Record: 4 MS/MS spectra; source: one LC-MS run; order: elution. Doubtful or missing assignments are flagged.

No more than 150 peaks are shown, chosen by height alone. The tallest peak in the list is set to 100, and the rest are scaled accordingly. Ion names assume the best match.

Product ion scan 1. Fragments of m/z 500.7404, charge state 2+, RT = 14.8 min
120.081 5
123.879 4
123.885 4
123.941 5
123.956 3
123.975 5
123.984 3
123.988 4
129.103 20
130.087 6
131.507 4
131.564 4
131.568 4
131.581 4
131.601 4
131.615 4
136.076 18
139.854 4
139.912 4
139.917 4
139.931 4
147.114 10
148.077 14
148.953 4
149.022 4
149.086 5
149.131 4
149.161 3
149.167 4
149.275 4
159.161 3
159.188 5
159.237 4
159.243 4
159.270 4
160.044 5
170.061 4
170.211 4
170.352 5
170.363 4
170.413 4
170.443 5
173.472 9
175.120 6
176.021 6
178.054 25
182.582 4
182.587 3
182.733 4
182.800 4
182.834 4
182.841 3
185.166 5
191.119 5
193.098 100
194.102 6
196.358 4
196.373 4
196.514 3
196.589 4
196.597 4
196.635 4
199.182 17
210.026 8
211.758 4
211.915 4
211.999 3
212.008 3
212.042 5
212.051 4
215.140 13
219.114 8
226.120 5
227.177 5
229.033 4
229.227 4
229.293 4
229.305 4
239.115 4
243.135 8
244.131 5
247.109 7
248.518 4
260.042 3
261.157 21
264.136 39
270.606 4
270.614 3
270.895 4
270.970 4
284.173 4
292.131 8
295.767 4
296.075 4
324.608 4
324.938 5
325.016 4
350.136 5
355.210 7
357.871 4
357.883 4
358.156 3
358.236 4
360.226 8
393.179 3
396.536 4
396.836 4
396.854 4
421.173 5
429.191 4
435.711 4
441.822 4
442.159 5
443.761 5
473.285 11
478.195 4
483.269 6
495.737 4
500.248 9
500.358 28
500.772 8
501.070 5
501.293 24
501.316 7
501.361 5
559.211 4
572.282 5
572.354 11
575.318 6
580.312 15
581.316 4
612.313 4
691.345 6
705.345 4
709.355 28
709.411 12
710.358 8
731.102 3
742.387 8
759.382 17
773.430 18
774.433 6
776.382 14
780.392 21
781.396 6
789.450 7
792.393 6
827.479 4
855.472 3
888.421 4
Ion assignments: y(1)-H2O 129.103; y(1)-NH3 130.087; imm. Y 136.076; y(1) 147.114; a(1) 193.098; a(1) iso1 194.102; y(2)-NH3 244.131; y(2) 261.157; a(2) 264.136; b(2) 292.131; internal EGY 350.136; y(3) 360.226; a(3) 393.179; b(3) 421.173; b(4) 478.195; y(5) 580.312; y(5) iso1 581.316; y(6)-H2O 691.345; y(6) 709.355; y(6) iso1 710.358; y(7) 780.392; y(7) iso1 781.396
Possible peptides:
#1 (cam)-YAEGYVNK | 0.90

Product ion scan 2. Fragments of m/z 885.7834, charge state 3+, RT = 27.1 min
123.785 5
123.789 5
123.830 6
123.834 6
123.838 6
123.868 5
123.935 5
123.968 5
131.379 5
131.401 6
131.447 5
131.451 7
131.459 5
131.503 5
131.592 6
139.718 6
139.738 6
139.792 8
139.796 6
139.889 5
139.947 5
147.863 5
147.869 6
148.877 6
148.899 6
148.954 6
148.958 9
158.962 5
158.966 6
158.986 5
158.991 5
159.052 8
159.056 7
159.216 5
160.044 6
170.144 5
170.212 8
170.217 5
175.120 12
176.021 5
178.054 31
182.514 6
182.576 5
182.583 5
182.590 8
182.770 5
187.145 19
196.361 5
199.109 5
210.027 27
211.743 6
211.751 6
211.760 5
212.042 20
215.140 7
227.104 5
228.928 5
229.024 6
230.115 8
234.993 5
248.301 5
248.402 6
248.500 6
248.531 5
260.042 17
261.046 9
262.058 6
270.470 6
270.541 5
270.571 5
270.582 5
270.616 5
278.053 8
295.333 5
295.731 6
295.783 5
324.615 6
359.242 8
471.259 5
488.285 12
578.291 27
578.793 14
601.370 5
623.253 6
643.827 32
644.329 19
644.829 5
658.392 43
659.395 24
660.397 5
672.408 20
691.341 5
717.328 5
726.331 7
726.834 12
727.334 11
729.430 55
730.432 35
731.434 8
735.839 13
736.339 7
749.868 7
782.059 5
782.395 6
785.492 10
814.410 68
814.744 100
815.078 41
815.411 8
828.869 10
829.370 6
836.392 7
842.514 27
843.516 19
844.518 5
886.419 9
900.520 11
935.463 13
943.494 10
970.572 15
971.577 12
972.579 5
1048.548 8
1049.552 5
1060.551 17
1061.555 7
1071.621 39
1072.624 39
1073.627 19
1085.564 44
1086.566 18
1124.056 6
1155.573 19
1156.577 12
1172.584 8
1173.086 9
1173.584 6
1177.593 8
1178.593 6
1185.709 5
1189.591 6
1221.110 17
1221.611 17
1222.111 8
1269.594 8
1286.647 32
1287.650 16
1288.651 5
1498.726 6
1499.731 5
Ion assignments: y(1) 175.120; y(3) 359.242; b(5) 471.259; y(4) 488.285; y(5) 601.370; y(6) 658.392; y(6) iso1 659.395; y(6) iso2 660.397; y(7) 729.430; y(7) iso1 730.432; y(7) iso2 731.434; y(8) 842.514; y(8) iso1 843.516; y(8) iso2 844.518; y(9) 970.572; y(9) iso1 971.577; y(9) iso2 972.579; y(10) 1071.621; y(10) iso1 1072.624; y(10) iso2 1073.627
Possible peptides:
#1 AATNIQDHTTSGAN(deam)SITQLAGLEALR isolated at M+1 | 0.45
#2 AATNIQ(deam)DHTTSGANSITQLAGLEALR isolated at M+1 | 0.25
#3 AATN(deam)IQDHTTSGANSITQLAGLEALR isolated at M+1 | 0.20

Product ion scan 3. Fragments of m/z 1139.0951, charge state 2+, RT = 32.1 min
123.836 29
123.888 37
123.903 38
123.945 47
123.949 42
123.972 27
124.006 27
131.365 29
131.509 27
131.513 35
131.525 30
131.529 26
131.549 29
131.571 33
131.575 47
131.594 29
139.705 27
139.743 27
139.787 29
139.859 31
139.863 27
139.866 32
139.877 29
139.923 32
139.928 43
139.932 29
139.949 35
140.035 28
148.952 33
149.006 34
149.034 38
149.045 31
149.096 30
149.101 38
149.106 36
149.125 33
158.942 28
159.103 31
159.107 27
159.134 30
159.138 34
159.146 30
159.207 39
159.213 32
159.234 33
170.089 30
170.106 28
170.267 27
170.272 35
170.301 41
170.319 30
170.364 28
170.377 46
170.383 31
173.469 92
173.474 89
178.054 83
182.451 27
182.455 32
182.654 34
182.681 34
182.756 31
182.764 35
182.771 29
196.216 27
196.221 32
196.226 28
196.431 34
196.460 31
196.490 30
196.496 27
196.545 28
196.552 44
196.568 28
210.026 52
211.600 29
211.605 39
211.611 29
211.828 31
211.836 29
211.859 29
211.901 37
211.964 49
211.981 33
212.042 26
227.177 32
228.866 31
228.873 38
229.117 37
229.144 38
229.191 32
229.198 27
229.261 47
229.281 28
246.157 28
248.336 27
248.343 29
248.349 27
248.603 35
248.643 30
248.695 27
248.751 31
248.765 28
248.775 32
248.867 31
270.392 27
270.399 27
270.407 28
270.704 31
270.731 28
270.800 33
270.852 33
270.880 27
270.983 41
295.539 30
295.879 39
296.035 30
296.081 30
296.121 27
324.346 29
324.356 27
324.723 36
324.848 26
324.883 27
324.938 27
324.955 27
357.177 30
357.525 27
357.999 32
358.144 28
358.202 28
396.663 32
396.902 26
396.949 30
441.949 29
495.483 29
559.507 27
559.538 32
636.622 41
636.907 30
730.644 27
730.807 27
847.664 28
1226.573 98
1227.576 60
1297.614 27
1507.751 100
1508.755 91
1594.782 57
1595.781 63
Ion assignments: b(2) 227.177; y(2) 246.157; y(10) 1226.573; y(10) iso1 1227.576; y(11) 1297.614; y(13) 1507.751; y(13) iso1 1508.755; y(14) 1594.782; y(14) iso1 1595.781
Possible peptides:
#1 IIIENVSPLAPTEVYFEDAR isolated at M+1 | 0.45

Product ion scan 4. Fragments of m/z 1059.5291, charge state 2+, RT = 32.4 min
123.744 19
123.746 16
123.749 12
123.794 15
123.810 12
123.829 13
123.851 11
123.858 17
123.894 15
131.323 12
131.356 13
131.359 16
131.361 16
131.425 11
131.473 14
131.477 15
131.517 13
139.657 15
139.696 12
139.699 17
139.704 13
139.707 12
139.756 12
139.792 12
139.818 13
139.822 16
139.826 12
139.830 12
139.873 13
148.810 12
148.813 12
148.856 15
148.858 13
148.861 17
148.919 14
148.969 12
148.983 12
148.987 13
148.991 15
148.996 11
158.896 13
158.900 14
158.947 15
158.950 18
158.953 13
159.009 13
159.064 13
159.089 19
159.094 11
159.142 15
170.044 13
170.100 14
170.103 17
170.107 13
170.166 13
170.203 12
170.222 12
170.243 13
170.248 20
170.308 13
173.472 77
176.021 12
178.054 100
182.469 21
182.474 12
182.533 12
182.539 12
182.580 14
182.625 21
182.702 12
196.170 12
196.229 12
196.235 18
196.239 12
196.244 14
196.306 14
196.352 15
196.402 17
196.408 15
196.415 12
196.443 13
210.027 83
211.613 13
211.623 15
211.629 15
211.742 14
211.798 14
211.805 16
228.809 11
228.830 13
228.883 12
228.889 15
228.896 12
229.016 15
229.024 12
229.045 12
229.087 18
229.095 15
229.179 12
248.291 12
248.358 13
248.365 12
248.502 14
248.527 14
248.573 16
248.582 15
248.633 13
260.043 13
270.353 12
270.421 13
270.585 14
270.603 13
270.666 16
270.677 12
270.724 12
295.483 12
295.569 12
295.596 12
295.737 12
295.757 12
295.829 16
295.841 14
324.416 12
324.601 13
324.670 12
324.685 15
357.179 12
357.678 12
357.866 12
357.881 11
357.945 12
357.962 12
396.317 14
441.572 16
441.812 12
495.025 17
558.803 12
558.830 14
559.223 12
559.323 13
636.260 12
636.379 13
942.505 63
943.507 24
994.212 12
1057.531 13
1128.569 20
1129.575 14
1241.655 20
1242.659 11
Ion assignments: y(9) 942.505; y(9) iso1 943.507; y(10) 1057.531; y(11) 1128.569; y(11) iso1 1129.575; y(12) 1241.655; y(12) iso1 1242.659
Possible peptides:
#1 YNELENLLADPQVIADSGR isolated at M+1 | 0.60

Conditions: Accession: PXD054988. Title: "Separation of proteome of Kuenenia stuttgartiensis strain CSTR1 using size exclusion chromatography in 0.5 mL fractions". The sample originates from Candidatus Kuenenia stuttgartensis. Sample details: run type: fraction series; strain: CSTR1; material: cell extract; extract: size exclusion fraction F17 (0.5 mL); fraction: F17. Digestion protease: trypsin. Mass spectrometer: Orbitrap Fusion. Fragmentation method: HCD.